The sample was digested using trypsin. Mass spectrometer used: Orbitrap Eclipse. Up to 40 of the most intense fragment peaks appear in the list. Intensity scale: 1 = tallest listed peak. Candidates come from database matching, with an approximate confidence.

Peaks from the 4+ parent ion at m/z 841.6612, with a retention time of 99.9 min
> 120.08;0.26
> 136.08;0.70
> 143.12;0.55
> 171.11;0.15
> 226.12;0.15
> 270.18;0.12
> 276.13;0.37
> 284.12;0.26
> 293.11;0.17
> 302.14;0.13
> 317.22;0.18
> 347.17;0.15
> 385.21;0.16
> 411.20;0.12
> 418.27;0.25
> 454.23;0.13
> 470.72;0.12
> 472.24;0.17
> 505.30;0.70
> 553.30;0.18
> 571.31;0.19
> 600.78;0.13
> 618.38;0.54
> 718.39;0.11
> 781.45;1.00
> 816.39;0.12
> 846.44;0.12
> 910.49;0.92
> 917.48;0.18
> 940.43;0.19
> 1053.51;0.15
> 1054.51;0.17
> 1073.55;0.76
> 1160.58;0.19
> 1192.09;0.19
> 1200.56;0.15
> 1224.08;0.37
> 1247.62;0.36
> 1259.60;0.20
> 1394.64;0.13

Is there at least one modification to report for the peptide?
Yes. Modification list: oxidation on M20.

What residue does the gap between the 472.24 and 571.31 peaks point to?
Between the peaks lies a gap of 99.07, matching valine (V), for which the residue mass is 99.07.

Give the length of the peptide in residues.
31 residues in total.

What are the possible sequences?
GLVDSVFQAPQNAGTHYAIM(+15.99)SSYEYLSTGLK, probability 0.99

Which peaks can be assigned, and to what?
317.22 = y3, 418.27 = y4, 505.30 = y5, 618.38 = y6, 781.45 = y7, 910.49 = y8, 1073.55 = y9, 1160.58 = y10, 1247.62 = y11, 1394.64 = y12, 1054.51 = y19^2+, 1224.08 = y22^2+, 816.39 = y22^3+, 1259.60 = y23^2+, 171.11 = b2, 270.18 = b3, 385.21 = b4, 472.24 = b5, 571.31 = b6, 846.44 = b8, 917.48 = b9, 1192.09 = y22-CH4SO^2+, 454.23 = b5-H2O, 553.30 = b6-H2O, 143.12 = a2, 226.12 = internal PQ, 276.13 = internal FQ, 284.12 = internal VDS-H2O, 293.11 = internal YE, 302.14 = internal VDS, 347.17 = internal FQA, 411.20 = internal APQN, 120.08 = immonium F, 136.08 = immonium Y

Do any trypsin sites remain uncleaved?
None.

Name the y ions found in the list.
y3, y4, y5, y6, y7, y8, y9, y10, y11, y12, y19, y22 and y23.

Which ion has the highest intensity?
The peak at m/z 781.45 is the ion y7, which here means the last 7 residues (YLSTGLK), charge 1+.

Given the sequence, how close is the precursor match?
Calculated m/z 841.6605 implies an error of +0.8 ppm.